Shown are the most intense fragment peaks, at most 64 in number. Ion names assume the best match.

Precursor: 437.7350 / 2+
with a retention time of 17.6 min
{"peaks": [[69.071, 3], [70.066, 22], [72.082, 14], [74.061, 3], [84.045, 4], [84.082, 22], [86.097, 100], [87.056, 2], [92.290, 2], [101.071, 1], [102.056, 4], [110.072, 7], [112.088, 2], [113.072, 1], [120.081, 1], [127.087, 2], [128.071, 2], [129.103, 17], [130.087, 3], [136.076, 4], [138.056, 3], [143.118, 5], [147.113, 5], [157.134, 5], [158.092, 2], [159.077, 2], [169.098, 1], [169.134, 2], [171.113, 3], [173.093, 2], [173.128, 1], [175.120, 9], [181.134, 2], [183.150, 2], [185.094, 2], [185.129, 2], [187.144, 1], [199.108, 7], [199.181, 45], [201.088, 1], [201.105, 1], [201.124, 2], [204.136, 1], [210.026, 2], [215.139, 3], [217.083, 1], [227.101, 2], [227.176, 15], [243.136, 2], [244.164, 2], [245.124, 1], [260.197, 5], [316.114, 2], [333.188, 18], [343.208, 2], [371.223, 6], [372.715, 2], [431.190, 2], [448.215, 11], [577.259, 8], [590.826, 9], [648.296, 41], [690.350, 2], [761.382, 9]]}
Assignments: y1 (175.120), y3 (333.188), y4 (448.215), y5 (577.259), y6 (648.296), y7 (761.382), b2 (227.176), y1-NH3 (158.092), y2-NH3 (245.124), y4-NH3 (431.190), a2 (199.181), int. LA-CO (157.134), int. AS (159.077), int. AE-CO (173.093), int. LA (185.129), int. AE (201.088), int. AED (316.114), immonium E-H2O (84.045), immonium L/I (86.097), immonium E (102.056), immonium R-NH3 (112.088)
ID: ILAEDASR
Chance of being right: 0.99
Runners-up: -
PTMs: none
Mass error: -0.2 ppm
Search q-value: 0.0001
Order not shown by the fragments: A6-S7

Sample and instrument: The sample is from Fusarium graminearum. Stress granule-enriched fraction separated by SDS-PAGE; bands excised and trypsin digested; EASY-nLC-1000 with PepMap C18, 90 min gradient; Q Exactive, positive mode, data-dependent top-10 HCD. Sample conditions: extract: stress granule-enriched fraction. Digestion enzyme: trypsin. The data come from Q Exactive.